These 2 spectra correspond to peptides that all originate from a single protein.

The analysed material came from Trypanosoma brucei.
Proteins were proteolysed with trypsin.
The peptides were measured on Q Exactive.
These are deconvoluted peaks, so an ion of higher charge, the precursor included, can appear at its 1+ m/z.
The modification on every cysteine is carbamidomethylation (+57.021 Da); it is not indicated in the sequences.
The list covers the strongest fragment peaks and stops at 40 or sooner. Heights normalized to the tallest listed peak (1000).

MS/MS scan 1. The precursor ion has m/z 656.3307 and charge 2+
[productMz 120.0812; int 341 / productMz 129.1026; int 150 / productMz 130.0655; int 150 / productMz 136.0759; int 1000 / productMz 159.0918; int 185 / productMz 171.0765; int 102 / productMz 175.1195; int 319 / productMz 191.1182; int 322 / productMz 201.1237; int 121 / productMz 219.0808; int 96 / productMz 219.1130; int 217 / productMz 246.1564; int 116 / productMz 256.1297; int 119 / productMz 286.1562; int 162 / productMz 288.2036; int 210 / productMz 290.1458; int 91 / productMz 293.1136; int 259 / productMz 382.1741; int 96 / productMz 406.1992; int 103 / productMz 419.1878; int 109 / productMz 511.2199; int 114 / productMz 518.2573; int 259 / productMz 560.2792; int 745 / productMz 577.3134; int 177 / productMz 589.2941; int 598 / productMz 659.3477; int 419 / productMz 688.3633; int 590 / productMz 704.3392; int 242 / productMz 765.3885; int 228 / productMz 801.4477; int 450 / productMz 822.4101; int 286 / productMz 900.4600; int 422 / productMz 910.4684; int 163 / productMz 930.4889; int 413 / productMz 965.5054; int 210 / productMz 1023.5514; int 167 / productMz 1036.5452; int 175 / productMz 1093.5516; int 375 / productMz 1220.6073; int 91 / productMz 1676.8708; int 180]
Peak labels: [(175.1195, "y1 +R"), (290.1458, "y2 +D"), (419.1878, "y3 +E"), (518.2573, "y4 +V"), (589.2941, "y5 +A"), (688.3633, "y6 +V"), (801.4477, "y7 +L"), (930.4889, "y8 +E"), (1093.5516, "y9 +Y"), (219.1130, "b2 +AF"), (382.1741, "b3 +Y"), (511.2199, "b4 +E"), (191.1182, "a2"), (293.1136, "YE internal"), (406.1992, "YEL internal"), (120.0812, "F immonium"), (136.0759, "Y immonium")]
Candidate: AFYELVAVEDR, probability 99%

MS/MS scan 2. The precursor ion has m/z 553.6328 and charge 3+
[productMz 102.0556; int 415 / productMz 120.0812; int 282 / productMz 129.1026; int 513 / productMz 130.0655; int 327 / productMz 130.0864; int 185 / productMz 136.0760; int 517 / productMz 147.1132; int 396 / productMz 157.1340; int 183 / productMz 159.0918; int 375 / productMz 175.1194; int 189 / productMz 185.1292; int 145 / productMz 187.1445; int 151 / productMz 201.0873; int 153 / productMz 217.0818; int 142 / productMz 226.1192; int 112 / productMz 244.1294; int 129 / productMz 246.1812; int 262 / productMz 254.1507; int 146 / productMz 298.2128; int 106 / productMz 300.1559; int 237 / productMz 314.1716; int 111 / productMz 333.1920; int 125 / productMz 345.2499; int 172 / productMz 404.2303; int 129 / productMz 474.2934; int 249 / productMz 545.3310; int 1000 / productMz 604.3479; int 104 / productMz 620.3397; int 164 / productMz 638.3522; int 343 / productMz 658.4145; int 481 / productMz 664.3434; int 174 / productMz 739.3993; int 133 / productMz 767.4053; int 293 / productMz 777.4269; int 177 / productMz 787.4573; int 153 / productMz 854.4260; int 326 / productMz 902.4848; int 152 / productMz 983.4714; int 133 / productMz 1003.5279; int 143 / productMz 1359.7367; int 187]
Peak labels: [(147.1132, "y1 +K"), (246.1812, "y2 +V"), (345.2499, "y3 +V"), (474.2934, "y4 +E"), (545.3310, "y5 +A"), (658.4145, "y6 +L"), (787.4573, "y7 +E"), (902.4848, "y8 +D"), (1003.5279, "y9 +T"), (1359.7367, "y12 +DKL"), (300.1559, "b3 +EGI"), (129.1026, "y1-H2O"), (130.0864, "y1-NH3"), (638.3522, "b6-H2O"), (739.3993, "b7-H2O"), (854.4260, "b8-H2O"), (983.4714, "b9-H2O"), (102.0556, "a1"), (157.1340, "LA-CO internal"), (185.1292, "LA internal"), (201.0873, "AE internal"), (217.0818, "TD internal"), (244.1294, "DK internal"), (314.1716, "ELA internal")]
Candidate: EGIDKLTDELAEVVK, probability 99%

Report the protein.
ODAD1 central coiled coil region domain-containing protein (Tb07.10C21.340, Q582I1).

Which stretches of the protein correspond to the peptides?
AFYELVAVEDR (275-285), EGIDKLTDELAEVVK (295-309).

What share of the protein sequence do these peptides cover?
26 of 575 residues, which is 5%.